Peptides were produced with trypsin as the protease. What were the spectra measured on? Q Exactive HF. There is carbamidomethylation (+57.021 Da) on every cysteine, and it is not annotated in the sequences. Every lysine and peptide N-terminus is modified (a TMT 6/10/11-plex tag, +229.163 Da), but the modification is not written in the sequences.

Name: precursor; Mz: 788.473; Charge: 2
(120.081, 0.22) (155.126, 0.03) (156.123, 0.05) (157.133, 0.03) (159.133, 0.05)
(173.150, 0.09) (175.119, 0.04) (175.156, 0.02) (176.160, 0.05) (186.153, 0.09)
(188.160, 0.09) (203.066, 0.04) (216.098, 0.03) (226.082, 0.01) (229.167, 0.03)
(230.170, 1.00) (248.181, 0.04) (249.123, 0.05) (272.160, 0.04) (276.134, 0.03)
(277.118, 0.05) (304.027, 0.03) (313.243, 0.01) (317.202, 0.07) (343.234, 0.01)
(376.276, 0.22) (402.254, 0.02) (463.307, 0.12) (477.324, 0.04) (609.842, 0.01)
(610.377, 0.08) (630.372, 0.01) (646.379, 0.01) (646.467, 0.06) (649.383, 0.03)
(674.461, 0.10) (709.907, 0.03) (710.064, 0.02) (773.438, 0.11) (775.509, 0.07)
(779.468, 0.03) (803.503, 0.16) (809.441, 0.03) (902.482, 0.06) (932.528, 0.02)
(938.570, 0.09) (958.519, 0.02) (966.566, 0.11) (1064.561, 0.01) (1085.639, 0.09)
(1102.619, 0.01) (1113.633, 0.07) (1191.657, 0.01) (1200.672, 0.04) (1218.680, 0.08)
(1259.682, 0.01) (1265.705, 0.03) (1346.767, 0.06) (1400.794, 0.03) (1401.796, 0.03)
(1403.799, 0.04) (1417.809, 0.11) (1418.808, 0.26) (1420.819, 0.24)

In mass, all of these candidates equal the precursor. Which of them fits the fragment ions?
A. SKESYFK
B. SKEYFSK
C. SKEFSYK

B fits best.

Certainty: 99%
Explained peaks:
whole tag 230.170
y1 376.276
immonium F 120.081
b3 803.503
y2 463.307
y4 773.438
b4 966.566
b2 674.461
a5 1085.639
a4 938.570
y3 610.377
a3 775.509
b5 1113.633
b1 317.202
y5 902.482
a2 646.467
b6 1200.672
prec-H2O²⁺ 779.468
y6²⁺ 630.372